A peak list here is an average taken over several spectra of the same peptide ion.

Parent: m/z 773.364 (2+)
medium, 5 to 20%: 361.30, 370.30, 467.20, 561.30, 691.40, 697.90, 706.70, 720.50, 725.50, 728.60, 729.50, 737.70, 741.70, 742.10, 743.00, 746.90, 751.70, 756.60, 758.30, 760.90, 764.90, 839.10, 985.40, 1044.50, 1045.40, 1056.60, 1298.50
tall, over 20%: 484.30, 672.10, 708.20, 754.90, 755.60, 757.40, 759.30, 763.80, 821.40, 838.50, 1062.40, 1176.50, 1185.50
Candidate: IQQNPGSIM(+15.99)AELND - very strong
PTMs: oxidation on M9; Molecular formula: C63H104N18O25S; Calculated monoisotopic mass: 1544.7141 Da; Intensity explained: 48%; Cleavages seen: 7 of 13
Matched peaks: y10 1062.40, y6 708.20, b4 484.30, b8 838.50, b11 1185.50, y11 1176.50, y7 or b8-NH3 821.40, y10-H2O 1044.50, b9 985.40, b12 1298.50, b10 1056.60, b4-NH3 467.20, b3 370.30, y5 561.30

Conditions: organism=Schizosaccharomyces pombe. The fragments were produced by CID. Low-resolution MS/MS; allow 0.5 m/z on fragment masses.